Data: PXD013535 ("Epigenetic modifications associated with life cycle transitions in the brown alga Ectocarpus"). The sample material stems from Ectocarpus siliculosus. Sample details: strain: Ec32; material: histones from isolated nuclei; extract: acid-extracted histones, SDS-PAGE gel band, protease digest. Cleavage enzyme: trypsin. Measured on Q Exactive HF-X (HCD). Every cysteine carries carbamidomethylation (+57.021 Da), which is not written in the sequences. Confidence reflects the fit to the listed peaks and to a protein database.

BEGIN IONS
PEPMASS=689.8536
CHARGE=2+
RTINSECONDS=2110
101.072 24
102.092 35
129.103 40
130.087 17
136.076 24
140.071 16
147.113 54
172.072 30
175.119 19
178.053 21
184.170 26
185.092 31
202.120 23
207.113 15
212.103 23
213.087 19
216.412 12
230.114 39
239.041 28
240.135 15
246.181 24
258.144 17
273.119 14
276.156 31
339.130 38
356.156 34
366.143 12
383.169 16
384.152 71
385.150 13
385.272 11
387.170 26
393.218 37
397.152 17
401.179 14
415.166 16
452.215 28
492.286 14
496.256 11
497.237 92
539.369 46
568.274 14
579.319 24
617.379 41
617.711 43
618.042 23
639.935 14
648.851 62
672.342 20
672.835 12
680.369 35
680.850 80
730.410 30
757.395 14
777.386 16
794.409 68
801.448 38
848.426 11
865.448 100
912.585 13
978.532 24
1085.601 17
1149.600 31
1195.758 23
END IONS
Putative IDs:
- QTGNLANTSVM(+15.99)VK, 0.99
Modifications: oxidation on M11
Molecular formula: C56H99N17O21S
Precursor mass error: +0.3 ppm
Matched intensity: 57%
Residues whose order the peaks leave open: Q1-T2, G3-N4
What each peak is: 865.448 y8, 497.237 b5-NH3, 680.850 prec-H2O 2+, 384.152 b4-NH3, 794.409 y7, 147.113 y1, 129.103 y1-H2O, 230.114 b2, 801.448 y8-CH4SO, 393.218 y3, 680.369 y6, 1149.600 y11, 172.072 internal GN, 730.410 y7-CH4SO, 101.072 a1, 978.532 y9, 579.319 y5, 246.181 y2, 202.120 a2, 212.103 b2-H2O, 213.087 b2-NH3, 130.087 y1-NH3, 1085.601 y11-CH4SO, 383.169 b4-H2O, 777.386 y7-NH3, 401.179 b4, 492.286 y4, 273.119 internal TGN, 568.274 b6-NH3, 496.256 b5-H2O, 848.426 y8-NH3